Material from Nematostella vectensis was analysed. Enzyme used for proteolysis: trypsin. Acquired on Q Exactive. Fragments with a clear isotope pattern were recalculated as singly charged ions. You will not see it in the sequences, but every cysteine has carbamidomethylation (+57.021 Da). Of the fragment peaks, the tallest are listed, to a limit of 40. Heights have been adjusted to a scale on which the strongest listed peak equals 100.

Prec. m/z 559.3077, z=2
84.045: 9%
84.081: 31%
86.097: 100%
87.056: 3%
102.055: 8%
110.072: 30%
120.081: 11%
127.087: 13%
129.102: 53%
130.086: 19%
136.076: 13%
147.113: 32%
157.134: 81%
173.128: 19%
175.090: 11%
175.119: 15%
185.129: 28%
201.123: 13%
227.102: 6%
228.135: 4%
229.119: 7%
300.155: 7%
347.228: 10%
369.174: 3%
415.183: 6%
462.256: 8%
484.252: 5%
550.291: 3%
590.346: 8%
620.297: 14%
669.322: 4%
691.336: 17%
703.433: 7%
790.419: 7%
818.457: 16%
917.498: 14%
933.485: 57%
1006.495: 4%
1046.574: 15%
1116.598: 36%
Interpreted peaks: 147.11 y1, 347.23 y3, 462.26 y4, 590.35 y5, 703.43 y6, 818.46 y7, 933.49 y8, 1046.57 y9, 185.13 b2, 300.16 b3, 415.18 b4, 129.10 y1-H2O, 130.09 y1-NH3, 157.13 a2, 173.13 internal-SI-CO, 201.12 internal-SI, 229.12 internal-LD, 84.08 K-NH3 immonium, 86.10 L/I immonium
Candidate: ALDDIKDSIK, probability 99%
PTMs: none; Molecular formula: C48H84N12O18; Mass error: -1.6 ppm; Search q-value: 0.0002; Protein match: Exonuclease domain-containing protein (NEMVEDRAFT_v1g209170, A7SA98); Position in protein: 147-156; Species: Nematostella vectensis; Observed mass: 1116.601 Da; Order taken from the database: S8-I9